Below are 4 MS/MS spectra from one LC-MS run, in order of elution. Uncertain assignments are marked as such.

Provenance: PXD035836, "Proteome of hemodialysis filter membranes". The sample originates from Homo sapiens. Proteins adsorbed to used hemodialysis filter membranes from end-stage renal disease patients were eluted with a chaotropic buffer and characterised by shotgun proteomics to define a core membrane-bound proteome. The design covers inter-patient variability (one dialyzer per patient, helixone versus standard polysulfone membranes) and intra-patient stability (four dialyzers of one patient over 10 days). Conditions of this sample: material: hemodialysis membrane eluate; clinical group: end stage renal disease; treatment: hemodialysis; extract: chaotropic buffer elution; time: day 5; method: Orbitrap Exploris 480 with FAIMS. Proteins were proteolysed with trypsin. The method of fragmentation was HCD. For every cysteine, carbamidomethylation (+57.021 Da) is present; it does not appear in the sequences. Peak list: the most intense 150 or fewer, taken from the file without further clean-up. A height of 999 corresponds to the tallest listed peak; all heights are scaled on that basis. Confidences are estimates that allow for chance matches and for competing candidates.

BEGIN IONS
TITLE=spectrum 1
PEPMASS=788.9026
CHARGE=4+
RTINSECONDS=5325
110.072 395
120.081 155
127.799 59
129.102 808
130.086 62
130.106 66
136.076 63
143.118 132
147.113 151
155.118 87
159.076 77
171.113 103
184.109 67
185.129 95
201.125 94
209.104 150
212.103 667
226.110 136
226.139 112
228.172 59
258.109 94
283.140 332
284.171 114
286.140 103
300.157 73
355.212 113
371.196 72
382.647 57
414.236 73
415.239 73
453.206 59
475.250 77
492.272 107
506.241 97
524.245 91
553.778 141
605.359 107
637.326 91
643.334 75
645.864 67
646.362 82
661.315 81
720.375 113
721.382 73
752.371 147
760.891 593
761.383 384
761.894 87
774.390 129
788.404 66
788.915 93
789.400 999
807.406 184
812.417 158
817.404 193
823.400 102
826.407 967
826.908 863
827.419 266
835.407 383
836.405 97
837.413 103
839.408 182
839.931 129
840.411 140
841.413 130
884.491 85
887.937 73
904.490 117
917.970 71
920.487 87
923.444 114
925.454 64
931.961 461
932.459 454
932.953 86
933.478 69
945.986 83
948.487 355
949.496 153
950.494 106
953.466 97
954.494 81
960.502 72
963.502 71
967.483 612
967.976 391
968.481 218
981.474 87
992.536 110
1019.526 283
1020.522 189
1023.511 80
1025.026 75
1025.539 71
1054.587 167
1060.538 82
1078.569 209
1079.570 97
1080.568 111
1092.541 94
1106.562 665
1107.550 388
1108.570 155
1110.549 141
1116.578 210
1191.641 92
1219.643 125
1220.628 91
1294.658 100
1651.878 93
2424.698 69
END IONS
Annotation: immonium H = 110.07, y1-H2O+ = 129.10, y1-NH3+ = 130.09, y1-H2O+ iso1 = 130.11, VA-CO internal = 143.12, y1+ = 147.11, SA internal = 159.08, VA internal = 171.11, PN-CO internal = 184.11, AL internal = 185.13, LS internal = 201.13, AH internal = 209.10, PN internal = 212.10, b2+ = 228.17, ADA internal = 258.11, PNA internal = 283.14, y2+ = 284.17, VAD internal = 286.14, DAL internal = 300.16, y3+ = 355.21, ADAL internal = 371.20, b4+ = 414.24, y4-NH3+ = 475.25, y4+ = 492.27, y10++ = 553.78, y5+ = 605.36, y12-NH3++ = 637.33, b13++ = 645.86, b13++ iso1 = 646.36, y6+ = 720.38, y6+ iso1 = 721.38, b15-NH3++ = 752.37, b15++ = 760.89, y7-H2O+ = 817.40, b16++ = 826.41, b16++ iso1 = 826.91, y7+ = 835.41, y7+ iso1 = 836.41, y7+ iso2 = 837.41, b9+ = 884.49, b18-NH3++ = 923.44, b18++ = 931.96, b18++ iso1 = 932.46, b18++ iso2 = 932.95, b27+++ = 933.48, y8+ = 948.49, y8+ iso1 = 949.50, y8+ iso2 = 950.49, b19++ = 967.48, y18++ = 981.47, y9+ = 1019.53, y9+ iso1 = 1020.52, b11+ = 1054.59, y10+ = 1106.56, b12+ = 1191.64, y11+ = 1219.64
What it could be:
#1 KVADALTNAVAHVDDMPNALSALS[Formyl]DLHAHK [high]

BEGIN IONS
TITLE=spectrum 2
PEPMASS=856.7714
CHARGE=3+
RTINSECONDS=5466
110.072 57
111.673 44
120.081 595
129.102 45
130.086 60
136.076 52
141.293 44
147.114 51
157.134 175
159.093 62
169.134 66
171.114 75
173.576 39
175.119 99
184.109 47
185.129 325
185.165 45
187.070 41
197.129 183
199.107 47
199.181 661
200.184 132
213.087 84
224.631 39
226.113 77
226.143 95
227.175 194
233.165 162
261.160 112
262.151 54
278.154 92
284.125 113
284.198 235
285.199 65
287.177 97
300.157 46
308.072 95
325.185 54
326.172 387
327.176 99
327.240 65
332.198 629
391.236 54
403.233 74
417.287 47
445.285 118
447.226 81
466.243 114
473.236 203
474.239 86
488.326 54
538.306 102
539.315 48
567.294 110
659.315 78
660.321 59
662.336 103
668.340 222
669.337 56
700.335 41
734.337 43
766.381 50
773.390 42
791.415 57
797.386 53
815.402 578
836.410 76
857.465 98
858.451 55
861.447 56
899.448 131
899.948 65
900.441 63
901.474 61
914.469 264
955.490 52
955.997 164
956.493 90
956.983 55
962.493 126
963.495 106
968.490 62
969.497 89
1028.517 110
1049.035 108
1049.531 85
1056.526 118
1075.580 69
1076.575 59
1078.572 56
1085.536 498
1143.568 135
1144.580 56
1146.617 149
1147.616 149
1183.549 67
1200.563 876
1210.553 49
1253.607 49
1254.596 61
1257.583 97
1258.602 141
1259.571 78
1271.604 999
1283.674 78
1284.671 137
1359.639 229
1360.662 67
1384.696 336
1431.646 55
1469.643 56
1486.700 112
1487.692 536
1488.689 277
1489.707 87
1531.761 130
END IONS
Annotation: immonium H = 110.07, immonium F = 120.08, immonium W = 159.09, a2+ = 169.13, y1+ = 175.12, b2+ = 197.13, b3+ = 326.17, b3+ iso1 = 327.18, b4+ = 473.24, b4+ iso1 = 474.24, b5+ = 659.32, b5+ iso1 = 660.32, y7-NH3+ = 773.39, y8+ = 861.45, y18++ = 955.49, y9+ = 962.49, y9+ iso1 = 963.50, y10+ = 1075.58, y10+ iso1 = 1076.58, y11+ = 1146.62, y11+ iso1 = 1147.62, y12+ = 1283.67
What it could be:
#1 [Delta:H(2)C(2)]-LGEFWLGNDNIHALTAQGTSELR [moderate]

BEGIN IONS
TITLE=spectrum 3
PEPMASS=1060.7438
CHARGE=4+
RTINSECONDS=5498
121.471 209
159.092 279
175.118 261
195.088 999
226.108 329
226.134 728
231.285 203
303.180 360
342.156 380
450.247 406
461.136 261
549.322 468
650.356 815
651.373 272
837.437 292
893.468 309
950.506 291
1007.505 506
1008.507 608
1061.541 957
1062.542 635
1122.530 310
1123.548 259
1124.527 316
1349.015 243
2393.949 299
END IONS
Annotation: immonium W = 159.09, y1+ = 175.12, b2+ = 195.09, y2+ = 303.18, b3+ = 342.16, y3+ = 450.25, y4+ = 549.32, y5+ = 650.36, y7+ = 893.47, y9+ = 1007.51, y9+ iso1 = 1008.51, y10+ = 1122.53
What it could be:
#1 GHFLSGW[Oxidation]HTIYLPDCRPLTVLCDM[Oxidation]DTDGGGWTVFQR [very low]
#2 GHFLSGWHTIYLP[Oxidation]DCRPLTVLCDM[Oxidation]DTDGGGWTVFQR [very low]
#3 GHFLSGWHTIYLPDCRP[Oxidation]LTVLCDM[Oxidation]DTDGGGWTVFQR [very low]

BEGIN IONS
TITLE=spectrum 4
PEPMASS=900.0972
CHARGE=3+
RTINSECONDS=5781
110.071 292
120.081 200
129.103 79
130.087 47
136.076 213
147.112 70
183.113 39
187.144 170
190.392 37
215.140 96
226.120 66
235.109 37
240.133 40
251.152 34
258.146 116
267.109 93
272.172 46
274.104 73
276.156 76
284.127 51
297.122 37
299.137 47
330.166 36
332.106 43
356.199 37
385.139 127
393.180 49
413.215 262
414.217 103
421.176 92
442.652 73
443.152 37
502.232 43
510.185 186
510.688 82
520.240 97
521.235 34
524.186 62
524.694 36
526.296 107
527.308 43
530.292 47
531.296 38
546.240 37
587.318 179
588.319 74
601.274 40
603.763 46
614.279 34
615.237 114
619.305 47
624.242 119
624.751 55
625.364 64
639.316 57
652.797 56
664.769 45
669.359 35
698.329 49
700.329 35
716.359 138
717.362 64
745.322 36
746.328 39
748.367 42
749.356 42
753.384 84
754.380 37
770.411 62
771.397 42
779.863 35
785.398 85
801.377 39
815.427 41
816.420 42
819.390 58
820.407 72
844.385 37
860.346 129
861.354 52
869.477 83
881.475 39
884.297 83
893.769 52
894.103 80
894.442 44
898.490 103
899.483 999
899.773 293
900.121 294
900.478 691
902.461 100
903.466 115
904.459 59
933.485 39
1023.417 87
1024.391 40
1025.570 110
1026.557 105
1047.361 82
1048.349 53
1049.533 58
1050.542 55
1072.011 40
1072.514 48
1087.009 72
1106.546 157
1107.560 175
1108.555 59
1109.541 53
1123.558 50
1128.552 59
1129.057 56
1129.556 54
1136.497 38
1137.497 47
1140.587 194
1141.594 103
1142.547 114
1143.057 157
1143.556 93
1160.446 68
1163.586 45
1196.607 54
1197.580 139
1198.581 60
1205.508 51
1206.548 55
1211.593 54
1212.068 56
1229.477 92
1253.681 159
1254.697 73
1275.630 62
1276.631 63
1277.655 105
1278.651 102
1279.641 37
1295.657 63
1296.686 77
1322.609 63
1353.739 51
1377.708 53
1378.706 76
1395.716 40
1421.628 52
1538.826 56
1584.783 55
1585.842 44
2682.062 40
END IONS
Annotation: immonium H = 110.07, y1-H2O+ = 129.10, y1-NH3+ = 130.09, immonium Y = 136.08, y1+ = 147.11, y2-H2O+ = 258.15, y2+ = 276.16, b6++ = 385.14, y3+ = 413.22, y3+ iso1 = 414.22, b7++ = 442.65, b7++ iso1 = 443.15, b8++ = 524.19, y4+ = 526.30, b10-H2O++ = 615.24, b10++ = 624.24, y5+ = 625.36, b11-H2O++ = 664.77, b13++ = 779.86, y6+ = 785.40, b7+ = 884.30, y7+ = 898.49, b8+ = 1047.36, b18++ = 1087.01, y9-NH3+ = 1123.56, y9+ = 1140.59, y9+ iso1 = 1141.59, b9+ = 1160.45, b20++ = 1212.07, b10-H2O+ = 1229.48, y10+ = 1253.68, y13+ = 1538.83
What it could be:
#1 RMPCAEDYLSVVLNQLCVLHEK and an aluminium ion in place of three protons (+23.958 Da), position not fixed by the fragments [high]